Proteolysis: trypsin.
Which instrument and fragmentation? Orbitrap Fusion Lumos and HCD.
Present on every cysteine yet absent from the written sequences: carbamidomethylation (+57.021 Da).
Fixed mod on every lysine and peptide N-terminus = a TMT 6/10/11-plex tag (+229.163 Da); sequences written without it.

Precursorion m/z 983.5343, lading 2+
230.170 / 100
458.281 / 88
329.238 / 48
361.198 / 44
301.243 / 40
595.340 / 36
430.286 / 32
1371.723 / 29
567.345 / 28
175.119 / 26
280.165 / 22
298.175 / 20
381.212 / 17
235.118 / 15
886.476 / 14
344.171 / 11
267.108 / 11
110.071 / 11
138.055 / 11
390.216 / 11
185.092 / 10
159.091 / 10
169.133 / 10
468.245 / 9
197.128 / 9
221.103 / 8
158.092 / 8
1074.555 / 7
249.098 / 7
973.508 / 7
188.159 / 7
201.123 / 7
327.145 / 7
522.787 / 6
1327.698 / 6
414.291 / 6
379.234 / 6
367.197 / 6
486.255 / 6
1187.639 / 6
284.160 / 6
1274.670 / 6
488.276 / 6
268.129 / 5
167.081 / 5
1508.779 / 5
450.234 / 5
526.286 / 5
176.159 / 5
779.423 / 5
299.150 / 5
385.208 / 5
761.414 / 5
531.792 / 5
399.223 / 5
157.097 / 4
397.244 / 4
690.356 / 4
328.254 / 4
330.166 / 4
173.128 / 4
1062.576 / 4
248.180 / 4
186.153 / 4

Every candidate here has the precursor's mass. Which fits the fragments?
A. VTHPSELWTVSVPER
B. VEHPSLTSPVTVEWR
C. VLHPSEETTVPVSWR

Final answer: B, VEHPSLTSPVTVEWR.

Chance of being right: 0.99
Peaks accounted for: {"110.071": "H immonium", "157.097": "PS-CO internal", "158.092": "y1-NH3", "159.091": "W immonium", "167.081": "PS-H2O internal", "169.133": "PV-CO internal", "173.128": "SL-CO internal", "175.119": "y1", "185.092": "PS internal", "197.128": "PV internal", "201.123": "SL internal", "230.170": "whole tag", "235.118": "HP internal", "249.098": "EH-H2O internal", "267.108": "EH internal", "280.165": "PSL-H2O internal", "284.160": "SPV internal", "298.175": "PSL internal", "301.243": "a1", "329.238": "b1", "330.166": "TVE internal", "344.171": "y2-NH3", "361.198": "y2", "385.208": "TSPV internal", "397.244": "PVTV internal", "399.223": "PSLT internal", "430.286": "a2", "458.281": "b2", "486.255": "PSLTS internal", "488.276": "b7-H2O 2+", "526.286": "PVTVE internal", "531.792": "b8-H2O 2+", "567.345": "a3", "595.340": "b3", "690.356": "y5", "761.414": "b5-H2O", "779.423": "b5", "886.476": "y7", "973.508": "y8", "1062.576": "b8-H2O", "1074.555": "y9", "1187.639": "y10", "1274.670": "y11", "1371.723": "y12", "1508.779": "y13"}